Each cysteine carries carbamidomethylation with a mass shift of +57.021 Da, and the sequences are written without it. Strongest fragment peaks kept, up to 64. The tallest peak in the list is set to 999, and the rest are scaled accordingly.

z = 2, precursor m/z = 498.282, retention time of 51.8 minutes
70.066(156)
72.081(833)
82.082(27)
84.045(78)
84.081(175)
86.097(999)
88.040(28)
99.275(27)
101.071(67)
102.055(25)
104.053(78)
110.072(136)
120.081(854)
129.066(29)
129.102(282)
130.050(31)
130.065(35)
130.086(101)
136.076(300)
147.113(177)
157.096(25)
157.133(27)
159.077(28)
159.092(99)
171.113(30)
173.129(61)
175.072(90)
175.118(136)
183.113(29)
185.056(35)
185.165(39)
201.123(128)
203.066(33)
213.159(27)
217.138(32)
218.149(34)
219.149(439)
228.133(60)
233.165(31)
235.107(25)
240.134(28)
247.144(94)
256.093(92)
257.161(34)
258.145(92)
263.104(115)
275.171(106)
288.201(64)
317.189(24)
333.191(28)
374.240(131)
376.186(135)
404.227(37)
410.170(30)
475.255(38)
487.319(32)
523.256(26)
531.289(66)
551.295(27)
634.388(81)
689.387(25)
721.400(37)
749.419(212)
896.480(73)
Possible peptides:
- VFDFIVQK - 99%
Molecular formula: C49H74N10O12 | Matched intensity: 72% | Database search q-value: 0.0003 | Measured neutral mass: 994.549 Da | Order taken from the database: none
Interpreted peaks: 86.097 [imm. L/I], 120.081 [imm. F], 72.081 [imm. V], 219.149 [a2], 129.102 [y1-H2O], 749.419 [y6], 147.113 [y1], 84.081 [imm. K-NH3], 376.186 [int(DFI)], 374.240 [y3], 263.104 [int(FD)], 275.171 [y2], 130.086 [y1-NH3], 247.144 [b2], 258.145 [y2-NH3], 634.388 [y5], 84.045 [imm. Q-NH3], 896.480 [y7], 101.071 [imm. Q], 228.133 [int(VQ)], 185.165 [int(IV-CO)], 475.255 [int(DFIV)], 257.161 [y2-H2O], 487.319 [y4], 410.170 [int(FDF)], 88.040 [imm. D], 213.159 [int(IV)], 523.256 [int(FDFI)], 235.107 [int(FD-CO)]

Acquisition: Digested with trypsin. Acquired on Q Exactive HF.